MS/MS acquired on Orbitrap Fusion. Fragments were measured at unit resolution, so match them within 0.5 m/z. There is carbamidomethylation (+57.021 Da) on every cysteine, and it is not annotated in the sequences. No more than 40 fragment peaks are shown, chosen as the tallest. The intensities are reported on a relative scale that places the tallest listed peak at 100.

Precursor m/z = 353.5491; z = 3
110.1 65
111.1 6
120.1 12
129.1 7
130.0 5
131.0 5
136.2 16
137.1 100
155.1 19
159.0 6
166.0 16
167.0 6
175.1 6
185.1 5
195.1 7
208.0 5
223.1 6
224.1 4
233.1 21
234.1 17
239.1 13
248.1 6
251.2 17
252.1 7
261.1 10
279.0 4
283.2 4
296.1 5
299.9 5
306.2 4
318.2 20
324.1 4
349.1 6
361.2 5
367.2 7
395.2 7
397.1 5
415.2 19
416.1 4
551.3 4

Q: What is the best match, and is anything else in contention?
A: IHTGVK(+8)PYK(+8) - 0.95

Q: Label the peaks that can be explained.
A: y1 = 155.1, y2 = 318.2, y3 = 415.2, y4 = 551.3, b2 = 251.2, y1-H2O = 137.1, b2-H2O = 233.1, a2 = 223.1, Imm-H = 110.1, Imm-Y = 136.2, y3 isotope = 416.1

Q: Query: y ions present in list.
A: y1, y2, y3 and y4.

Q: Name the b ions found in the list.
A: b2.